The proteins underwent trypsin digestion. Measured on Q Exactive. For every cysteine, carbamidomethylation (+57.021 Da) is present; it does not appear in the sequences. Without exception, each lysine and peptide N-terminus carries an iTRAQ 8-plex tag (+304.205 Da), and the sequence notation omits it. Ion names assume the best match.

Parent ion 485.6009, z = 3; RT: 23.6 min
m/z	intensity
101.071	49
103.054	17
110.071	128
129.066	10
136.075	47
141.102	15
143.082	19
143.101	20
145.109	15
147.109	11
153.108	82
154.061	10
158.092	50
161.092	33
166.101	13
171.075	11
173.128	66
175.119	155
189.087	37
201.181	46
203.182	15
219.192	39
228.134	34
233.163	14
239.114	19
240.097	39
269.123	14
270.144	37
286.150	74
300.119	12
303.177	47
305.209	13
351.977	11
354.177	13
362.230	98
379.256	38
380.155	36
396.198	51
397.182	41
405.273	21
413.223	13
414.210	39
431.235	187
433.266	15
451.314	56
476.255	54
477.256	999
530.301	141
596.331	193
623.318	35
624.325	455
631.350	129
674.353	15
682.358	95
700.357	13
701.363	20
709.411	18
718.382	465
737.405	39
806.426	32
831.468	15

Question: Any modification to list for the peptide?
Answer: No reportable modification.

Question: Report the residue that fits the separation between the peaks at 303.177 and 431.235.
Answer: Gap of 128.058 observed, consistent with residue mass 128.059 for glutamine (Q).

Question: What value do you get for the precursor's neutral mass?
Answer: With 1.00728 as the proton mass, (m/z − 1.00728) × 3 = 1453.781 Da.

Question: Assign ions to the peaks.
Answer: 175.119 [y1 +R]; 303.177 [y2 +Q]; 431.235 [y3 +Q]; 530.301 [y4 +V]; 631.350 [y5 +T]; 718.382 [y6 +S]; 831.468 [y7 +I]; 362.230 [b1 +G]; 477.256 [b2 +D]; 624.325 [b3 +F]; 737.405 [b4 +I]; 158.092 [y1-NH3]; 286.150 [y2-NH3]; 413.223 [y3-H2O]; 414.210 [y3-NH3]; 701.363 [y6-NH3]; 806.426 [b5-H2O]; 596.331 [a3]; 709.411 [a4]; 161.092 [ST-CO internal]; 171.075 [ST-H2O internal]; 189.087 [ST internal]; 228.134 [VQ internal]; 101.071 [Q immonium]; 305.209 [tag ion]

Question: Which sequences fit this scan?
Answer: GDFISTVQQR (confidence 99%)